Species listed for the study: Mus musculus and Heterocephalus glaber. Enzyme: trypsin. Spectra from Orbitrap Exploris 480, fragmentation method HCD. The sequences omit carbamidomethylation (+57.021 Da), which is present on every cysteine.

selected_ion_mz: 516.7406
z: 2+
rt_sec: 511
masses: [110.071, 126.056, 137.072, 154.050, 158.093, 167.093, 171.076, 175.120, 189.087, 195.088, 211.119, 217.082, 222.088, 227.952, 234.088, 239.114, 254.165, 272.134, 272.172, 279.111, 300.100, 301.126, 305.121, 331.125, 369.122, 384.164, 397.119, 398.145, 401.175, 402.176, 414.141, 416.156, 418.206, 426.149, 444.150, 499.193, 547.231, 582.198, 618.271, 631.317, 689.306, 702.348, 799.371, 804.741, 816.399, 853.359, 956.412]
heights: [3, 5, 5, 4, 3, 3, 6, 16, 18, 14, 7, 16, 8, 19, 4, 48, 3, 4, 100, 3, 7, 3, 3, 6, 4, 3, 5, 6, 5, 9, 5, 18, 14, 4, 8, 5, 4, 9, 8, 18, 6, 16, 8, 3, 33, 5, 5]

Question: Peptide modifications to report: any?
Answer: None to report.

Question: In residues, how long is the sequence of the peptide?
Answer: 9 residues in total.

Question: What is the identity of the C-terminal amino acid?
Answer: The residue is arginine (R).

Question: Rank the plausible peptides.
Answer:
1. SENANVQDR | secure

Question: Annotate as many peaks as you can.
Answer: 158.093 is y1-NH3, 175.120 is y1, 189.087 is a2, 217.082 is b2, 272.134 is y2-H2O, 331.125 is b3, 401.175 is y3-NH3, 418.206 is y3, 631.317 is y5, 702.348 is y6, 799.371 is y7-NH3, 816.399 is y7